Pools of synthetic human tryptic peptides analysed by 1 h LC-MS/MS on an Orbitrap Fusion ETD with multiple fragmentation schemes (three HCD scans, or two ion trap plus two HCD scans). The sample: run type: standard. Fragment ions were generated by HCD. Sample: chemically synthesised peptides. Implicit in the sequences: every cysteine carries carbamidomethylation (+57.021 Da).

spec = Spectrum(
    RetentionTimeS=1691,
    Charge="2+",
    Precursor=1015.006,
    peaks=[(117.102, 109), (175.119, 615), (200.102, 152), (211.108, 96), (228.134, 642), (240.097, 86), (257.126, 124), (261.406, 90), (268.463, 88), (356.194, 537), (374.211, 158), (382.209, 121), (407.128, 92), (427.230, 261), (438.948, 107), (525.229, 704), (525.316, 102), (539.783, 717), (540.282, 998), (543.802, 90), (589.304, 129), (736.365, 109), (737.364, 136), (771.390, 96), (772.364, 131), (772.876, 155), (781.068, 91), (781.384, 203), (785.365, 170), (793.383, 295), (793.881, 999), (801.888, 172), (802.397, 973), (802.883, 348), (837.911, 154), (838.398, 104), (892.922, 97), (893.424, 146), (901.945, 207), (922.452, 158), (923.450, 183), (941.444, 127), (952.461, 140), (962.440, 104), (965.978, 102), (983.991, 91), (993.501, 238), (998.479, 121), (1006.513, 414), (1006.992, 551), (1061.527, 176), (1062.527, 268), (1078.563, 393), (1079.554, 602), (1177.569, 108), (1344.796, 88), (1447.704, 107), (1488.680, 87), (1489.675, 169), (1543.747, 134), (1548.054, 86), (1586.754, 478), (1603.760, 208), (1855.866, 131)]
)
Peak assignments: y1+ 175.119, y3+ 374.211, y5+ 589.304, y6+ 736.365, y8+ 1078.563, y8++ 539.783, y13++ 801.888, b2+ 228.134, b3+ 356.194, b4+ 427.230, y8-NH3+ 1061.527, y12-NH3+ 1488.680, y13-NH3++ 793.383, y15-NH3++ 892.922, b2-NH3+ 211.108, PPNTD internal 525.229, y15-NH3++ iso1 893.424
Proposed peptide: VQQAPPNTDWRFSQAQR (99%)
Modifications: none
Theoretical neutral mass: 2027.9926 Da
Bonds covered: 8 of 16
Neutral mass: 2027.997 Da
Residues the ladder does not order: V1-Q2, P5-D9, W10-R11, S13-Q14, A15-Q16